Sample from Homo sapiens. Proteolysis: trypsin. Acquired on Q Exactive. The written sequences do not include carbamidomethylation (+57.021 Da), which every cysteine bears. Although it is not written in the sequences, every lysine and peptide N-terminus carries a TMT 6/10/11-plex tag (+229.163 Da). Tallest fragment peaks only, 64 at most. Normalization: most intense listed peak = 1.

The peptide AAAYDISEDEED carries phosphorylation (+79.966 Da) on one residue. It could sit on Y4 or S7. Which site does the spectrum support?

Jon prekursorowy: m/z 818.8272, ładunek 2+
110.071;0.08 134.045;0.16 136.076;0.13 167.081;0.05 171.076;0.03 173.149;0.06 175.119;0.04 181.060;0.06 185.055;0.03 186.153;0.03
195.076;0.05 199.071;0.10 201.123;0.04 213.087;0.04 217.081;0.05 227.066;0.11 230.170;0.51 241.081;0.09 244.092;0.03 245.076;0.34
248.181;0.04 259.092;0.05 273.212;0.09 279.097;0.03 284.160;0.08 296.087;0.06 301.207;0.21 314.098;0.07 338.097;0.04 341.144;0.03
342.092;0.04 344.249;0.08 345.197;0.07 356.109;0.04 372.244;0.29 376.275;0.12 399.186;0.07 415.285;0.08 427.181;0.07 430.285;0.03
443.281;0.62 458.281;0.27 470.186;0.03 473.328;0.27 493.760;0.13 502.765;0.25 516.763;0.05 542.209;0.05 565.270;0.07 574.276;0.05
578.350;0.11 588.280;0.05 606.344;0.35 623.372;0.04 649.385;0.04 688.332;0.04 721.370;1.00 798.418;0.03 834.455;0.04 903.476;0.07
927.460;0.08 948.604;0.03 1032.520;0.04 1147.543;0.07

Modification at S7 explains b4 at 606.344, b5 at 721.370 and b6 at 834.455; modification at Y4 does not. The site is S7: AAAYDIS[Phospho]EDEED.

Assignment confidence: 99%
Labelled peaks: y1 at 134.05, immonium Y at 136.08, cleaved tag at 230.17, int(EE-H2O) at 241.08, y2-H2O at 245.08, int(EE) at 259.09, a1 at 273.21, int(YD) at 279.10, b1 at 301.21, a2 at 344.25, b2 at 372.24, a3 at 415.29, b3 at 443.28, a4 at 578.35, b4 at 606.34, b5 at 721.37, b6 at 834.46, b7-H3PO4 at 903.48, b8-H3PO4 at 1032.52, b9-H3PO4 at 1147.54